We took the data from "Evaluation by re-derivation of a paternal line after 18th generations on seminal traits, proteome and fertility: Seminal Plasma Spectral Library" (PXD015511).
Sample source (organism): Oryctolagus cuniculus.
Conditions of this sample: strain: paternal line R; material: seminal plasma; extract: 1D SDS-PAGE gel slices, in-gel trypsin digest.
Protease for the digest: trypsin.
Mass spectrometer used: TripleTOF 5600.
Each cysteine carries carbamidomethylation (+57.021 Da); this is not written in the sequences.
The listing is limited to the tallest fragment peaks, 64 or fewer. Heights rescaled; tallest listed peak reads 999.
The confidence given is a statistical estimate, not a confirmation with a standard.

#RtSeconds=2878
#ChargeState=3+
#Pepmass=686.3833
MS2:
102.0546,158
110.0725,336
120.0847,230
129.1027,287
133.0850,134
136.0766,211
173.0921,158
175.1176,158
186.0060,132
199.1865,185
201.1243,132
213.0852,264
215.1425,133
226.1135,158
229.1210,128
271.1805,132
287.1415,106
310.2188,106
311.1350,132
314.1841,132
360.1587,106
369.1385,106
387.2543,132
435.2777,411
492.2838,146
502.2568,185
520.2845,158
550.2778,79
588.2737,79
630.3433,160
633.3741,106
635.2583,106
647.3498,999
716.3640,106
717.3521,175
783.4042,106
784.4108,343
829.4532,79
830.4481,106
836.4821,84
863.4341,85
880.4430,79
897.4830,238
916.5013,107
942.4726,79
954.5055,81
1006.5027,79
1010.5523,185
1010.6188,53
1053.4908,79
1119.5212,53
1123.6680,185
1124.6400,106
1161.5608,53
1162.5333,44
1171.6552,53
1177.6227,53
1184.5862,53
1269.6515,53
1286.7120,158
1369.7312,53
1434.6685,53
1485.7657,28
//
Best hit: EALTLDKYLLLHPDFLR, probability 90%
Calculated mass: 2056.1357 Da; From protein: alpha-N-acetylgalactosaminide alpha-2,6-sialyltransferase (ST6GALNAC1, A0A5F9D7B4); Species: Oryctolagus cuniculus; Measured neutral mass: 2056.128 Da
Fragment annotation: {"y1": 175.1176, "y3": 435.2777, "y5": 647.3498, "y6": 784.4108, "y7": 897.4830, "y9": 1123.6680, "y10": 1286.7120, "y2-NH3": 271.1805, "a1": 102.0546, "a2": 173.0921, "imm(H)": 110.0725, "imm(Y)": 136.0766}